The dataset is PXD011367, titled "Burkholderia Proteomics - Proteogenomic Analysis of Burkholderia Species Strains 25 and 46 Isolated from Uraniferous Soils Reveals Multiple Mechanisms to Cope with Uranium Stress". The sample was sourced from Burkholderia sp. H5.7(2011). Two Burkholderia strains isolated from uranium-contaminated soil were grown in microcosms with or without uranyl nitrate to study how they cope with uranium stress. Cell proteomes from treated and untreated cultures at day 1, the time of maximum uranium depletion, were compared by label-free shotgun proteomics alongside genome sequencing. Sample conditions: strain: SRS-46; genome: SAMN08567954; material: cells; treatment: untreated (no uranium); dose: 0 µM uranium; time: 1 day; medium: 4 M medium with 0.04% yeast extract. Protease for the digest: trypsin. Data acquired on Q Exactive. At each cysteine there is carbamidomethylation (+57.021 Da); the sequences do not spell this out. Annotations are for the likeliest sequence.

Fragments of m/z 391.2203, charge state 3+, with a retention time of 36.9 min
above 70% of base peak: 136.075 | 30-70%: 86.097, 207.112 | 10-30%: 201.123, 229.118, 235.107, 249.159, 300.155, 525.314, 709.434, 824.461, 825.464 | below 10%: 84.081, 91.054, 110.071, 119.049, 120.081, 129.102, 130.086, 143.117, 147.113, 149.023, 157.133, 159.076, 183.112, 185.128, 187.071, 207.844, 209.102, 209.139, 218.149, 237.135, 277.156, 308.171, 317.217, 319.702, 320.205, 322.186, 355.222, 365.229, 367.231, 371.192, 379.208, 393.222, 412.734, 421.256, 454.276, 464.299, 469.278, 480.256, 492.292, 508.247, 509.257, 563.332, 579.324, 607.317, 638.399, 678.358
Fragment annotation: 147.11: y1 +K; 218.15: y2 +A; 317.22: y3 +V; 454.28: y4 +H; 525.31: y5 +A; 638.40: y6 +L; 319.70: y6^2; 709.43: y7 +A; 355.22: y7^2; 824.46: y8 +D; 412.73: y8^2; 469.28: y9^2 +L; 235.11: b2 +AY; 129.10: y1-H2O; 130.09: y1-NH3; 201.12: y2-NH3; 207.11: a2; 157.13: internal-AL-CO; 159.08: internal-DA-CO; 185.13: internal-AL; 187.07: internal-DA; 209.10: internal-AH; 209.14: internal-HV-CO; 229.12: internal-LD; 237.14: internal-HV; 249.16: internal-YL-CO; 277.16: internal-YL; 300.16: internal-LDA; 308.17: internal-AHV; 322.19: internal-LAH; 371.19: internal-DALA; 379.21: internal-AHVA; 393.22: internal-ALAH; 421.26: internal-LAHV; 84.08: imm. K-NH3; 86.10: imm. L/I; 110.07: imm. H; 136.08: imm. Y; 825.46: y8 isotope
Proposed sequence: AYLDALAHVAK
How sure: secure
PTMs: none
Monoisotopic mass: 1170.6397 Da
Precursor mass error: -0.5 ppm
Intensity explained: 88%
Bonds covered: 9 of 10
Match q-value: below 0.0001
Residues whose order the peaks leave open: A1-Y2